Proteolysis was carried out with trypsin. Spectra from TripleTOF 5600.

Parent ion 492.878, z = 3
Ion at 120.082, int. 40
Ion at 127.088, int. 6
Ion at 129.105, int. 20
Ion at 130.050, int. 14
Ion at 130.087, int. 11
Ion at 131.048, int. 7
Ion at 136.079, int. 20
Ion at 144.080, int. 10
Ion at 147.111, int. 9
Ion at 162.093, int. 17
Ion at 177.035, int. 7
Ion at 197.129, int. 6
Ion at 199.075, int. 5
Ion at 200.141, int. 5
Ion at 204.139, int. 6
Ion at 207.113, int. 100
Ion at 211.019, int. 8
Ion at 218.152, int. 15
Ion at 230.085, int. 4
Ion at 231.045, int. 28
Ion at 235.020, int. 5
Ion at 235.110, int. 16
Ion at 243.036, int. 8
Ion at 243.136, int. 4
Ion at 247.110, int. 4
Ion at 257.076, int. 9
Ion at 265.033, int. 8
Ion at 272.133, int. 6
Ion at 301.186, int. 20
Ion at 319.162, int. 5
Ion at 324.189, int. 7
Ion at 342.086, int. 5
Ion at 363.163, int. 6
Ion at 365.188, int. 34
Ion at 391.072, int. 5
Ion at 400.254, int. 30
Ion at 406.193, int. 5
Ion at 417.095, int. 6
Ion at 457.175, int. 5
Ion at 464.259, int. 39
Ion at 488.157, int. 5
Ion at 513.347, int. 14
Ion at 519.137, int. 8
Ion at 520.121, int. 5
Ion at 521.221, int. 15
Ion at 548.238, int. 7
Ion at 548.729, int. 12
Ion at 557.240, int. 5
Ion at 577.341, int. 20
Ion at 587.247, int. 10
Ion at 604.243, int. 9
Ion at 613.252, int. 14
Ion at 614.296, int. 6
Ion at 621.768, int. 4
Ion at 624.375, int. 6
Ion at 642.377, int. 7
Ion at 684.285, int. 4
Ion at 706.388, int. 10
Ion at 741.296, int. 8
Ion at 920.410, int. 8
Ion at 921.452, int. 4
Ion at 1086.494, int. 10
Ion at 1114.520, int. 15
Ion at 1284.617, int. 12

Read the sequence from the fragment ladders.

Taking the precursor at m/z 492.878 with its charge of 3+, we get a neutral mass of 1475.612 Da.

y ions read from the C-terminal end; the starting point is water plus a proton (19.018):
y1 147.111: +128.093 = K
y2 218.152: +71.041 = A
y3 365.188: +147.036 = M(+15.99)
y4 464.259: +99.071 = V
y5 577.341: +113.082 = L/I
y6 706.388: +129.047 = E
Delta mass, final y ion to intact peptide (MH+): 770.23 = unidentified residues

Reading the b ions from the N-terminus, with a proton (1.007) as the start:
b2 235.110: +234.103 = possibly A + Y, or F + S, or H + P (order not shown)
b3 363.163: +128.053 = Q

Given the precursor mass, the b ion at 363.163 and the y ion at 706.388 break bonds that are 408.08 apart: C(+305.07)

What the steps support is (234.103 Da)QC[Glutathione]ELVM[Oxidation]AK; they leave the rest open. I and L are not distinguished.

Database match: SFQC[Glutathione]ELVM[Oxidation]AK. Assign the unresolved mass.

234.103 = SF (calculated 234.100)
The peptide's calculated mass is 1475.609 Da.

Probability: 90%
Peak assignments: 120.082: immonium F, 129.105: y1-H2O, 130.087: y1-NH3, 147.111: y1, 200.141: y2-H2O, 207.113: a2, 218.152: y2, 235.110: b2, 243.136: int. EL, 363.163: b3, 365.188: y3, 464.259: y4, 513.347: y5-CH4SO, 548.729: y7-H2O++, 577.341: y5, 613.252: y8-NH3++, 621.768: y8++, 706.388: y6